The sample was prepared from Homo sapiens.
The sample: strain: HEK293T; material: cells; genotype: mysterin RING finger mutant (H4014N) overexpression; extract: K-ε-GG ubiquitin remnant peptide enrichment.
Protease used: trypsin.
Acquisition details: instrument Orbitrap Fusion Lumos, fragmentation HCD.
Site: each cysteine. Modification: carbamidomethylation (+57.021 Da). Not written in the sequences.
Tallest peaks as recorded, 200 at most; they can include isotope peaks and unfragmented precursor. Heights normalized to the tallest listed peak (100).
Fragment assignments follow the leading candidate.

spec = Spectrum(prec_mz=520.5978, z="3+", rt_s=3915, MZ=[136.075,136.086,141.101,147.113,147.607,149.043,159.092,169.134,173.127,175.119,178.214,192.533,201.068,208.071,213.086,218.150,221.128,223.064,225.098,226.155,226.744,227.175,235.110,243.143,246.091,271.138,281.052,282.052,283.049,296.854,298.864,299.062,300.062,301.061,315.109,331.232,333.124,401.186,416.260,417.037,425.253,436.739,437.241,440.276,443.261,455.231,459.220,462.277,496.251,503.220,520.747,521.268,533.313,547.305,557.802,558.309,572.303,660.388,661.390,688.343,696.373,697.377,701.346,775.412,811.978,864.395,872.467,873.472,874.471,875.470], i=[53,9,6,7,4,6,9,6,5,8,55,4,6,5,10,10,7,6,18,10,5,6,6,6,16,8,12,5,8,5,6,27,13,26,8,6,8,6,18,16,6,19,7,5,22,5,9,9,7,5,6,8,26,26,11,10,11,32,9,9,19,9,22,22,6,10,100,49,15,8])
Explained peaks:
| m/z | ion |
|---|---|
| 136.075 | imm(Y) |
| 533.313 | y5 |
| 701.346 | b5 |
| 696.373 | y6 |
| 572.303 | b4 |
| 218.150 | y2 |
| 459.220 | b3 |
| 462.277 | y4 |
| 697.377 | y6 13C |
| 147.113 | y1 |
| 331.232 | y3 |
Leading candidate: K[+114.0429]SEIEYYAMLAK - 0.99
PTMs: a diglycine remnant of ubiquitin on K1; Elemental formula: C70H110N16O22S; Calculated mass: 1558.7701 Da; Mass error: +0.9 ppm; Share of listed intensity explained: 19%; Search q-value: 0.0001